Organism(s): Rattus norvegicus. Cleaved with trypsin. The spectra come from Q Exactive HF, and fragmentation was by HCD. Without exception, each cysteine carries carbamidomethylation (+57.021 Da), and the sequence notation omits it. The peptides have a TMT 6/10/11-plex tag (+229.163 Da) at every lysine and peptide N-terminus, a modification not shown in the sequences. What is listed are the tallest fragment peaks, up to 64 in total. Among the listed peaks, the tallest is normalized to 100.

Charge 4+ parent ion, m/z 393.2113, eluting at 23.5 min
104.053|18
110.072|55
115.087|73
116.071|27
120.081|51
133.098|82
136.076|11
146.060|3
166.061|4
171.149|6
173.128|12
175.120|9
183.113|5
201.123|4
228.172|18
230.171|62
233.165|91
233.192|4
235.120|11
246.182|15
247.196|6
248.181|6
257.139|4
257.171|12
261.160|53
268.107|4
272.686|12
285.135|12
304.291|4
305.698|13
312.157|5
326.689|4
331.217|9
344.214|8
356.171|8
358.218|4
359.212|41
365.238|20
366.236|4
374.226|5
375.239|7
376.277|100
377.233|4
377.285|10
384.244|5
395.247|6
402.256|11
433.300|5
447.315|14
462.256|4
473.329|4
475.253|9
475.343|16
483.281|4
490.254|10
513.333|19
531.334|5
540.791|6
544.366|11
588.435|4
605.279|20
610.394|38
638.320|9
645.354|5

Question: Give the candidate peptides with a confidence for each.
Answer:
1. EMDAFHPHK - 99%

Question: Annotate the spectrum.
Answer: 376.277 -> y1; 513.333 -> y2; 257.171 -> y2++; 610.394 -> y3; 305.698 -> y3++; 374.226 -> y4++; 483.281 -> y6++; 540.791 -> y7++; 359.212 -> b1; 490.254 -> b2; 605.279 -> b3; 331.217 -> a1; 462.256 -> a2; 356.171 -> int(AFH); 104.053 -> imm M; 110.072 -> imm H; 120.081 -> imm F; 230.171 -> whole tag

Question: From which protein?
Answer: RCG19928 (rCG_19928, A6KTD4), residues 134 to 142; it is shared, with other genes numbering 1.

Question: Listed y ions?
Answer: y1, y2, y3, y4, y6 and y7.

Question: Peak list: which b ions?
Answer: b1, b2 and b3.

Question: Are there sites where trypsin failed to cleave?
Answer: No.